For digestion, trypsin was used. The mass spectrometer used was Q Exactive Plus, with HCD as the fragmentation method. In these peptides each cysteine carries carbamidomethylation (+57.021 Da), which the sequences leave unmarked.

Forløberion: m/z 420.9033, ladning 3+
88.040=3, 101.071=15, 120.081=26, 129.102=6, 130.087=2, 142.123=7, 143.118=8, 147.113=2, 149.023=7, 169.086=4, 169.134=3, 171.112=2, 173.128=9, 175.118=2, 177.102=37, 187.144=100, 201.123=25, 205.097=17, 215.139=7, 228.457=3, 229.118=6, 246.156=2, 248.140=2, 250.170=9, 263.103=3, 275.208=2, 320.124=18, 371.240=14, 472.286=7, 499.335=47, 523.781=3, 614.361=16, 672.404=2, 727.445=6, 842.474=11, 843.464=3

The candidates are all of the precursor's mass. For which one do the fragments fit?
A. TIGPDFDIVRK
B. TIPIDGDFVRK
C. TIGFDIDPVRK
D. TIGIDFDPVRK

C, sequence TIGFDIDPVRK. Ion types: b and y; matched: 3 for A, 3 for B, 8 for C and 6 for D.

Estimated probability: 0.99
Ion assignments:
88.040  immonium D
120.081  immonium F
129.102  y_1-H2O
130.087  y_1-NH3
143.118  IG-CO internal
147.113  y_1
171.112  IG internal
177.102  GF-CO internal
187.144  a_2
201.123  DI-CO internal
205.097  GF internal
215.139  b_2
229.118  DI internal
250.170  y_4²⁺
263.103  FD internal
320.124  GFD internal
499.335  y_4
523.781  y_9²⁺
614.361  y_5
727.445  y_6
842.474  y_7